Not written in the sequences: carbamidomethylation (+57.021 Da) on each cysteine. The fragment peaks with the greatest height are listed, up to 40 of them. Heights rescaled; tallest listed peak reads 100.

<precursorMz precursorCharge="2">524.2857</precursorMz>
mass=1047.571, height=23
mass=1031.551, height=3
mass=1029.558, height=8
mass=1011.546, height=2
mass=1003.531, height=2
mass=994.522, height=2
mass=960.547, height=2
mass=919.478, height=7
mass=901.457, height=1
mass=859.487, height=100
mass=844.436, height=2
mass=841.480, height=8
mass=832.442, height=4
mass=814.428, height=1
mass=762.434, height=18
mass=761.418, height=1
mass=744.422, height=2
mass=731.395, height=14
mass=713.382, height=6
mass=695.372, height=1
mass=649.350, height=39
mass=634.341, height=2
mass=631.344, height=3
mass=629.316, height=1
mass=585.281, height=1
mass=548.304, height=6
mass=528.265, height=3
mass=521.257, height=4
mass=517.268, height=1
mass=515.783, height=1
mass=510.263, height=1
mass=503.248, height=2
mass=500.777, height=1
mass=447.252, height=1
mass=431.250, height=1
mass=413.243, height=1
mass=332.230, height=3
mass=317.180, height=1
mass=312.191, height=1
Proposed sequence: unknown
Neutral mass: 1046.557 Da
Seems to contain ions of: STPITTDGKK, charge 2, m/z 524.29; its peaks: 332.230: y3 | 548.304: y5 | 649.350: y6 | 762.434: y7 | 859.487: y8 | 901.457: b9

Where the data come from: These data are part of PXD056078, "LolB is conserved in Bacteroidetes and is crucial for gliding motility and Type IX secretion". The sample under study is from Flavobacterium johnsoniae. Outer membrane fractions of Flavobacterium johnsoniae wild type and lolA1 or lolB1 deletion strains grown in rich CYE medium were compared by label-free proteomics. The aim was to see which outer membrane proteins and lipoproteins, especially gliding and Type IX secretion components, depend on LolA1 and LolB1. The digesting enzyme was trypsin. The instrument in this experiment was timsTOF Pro.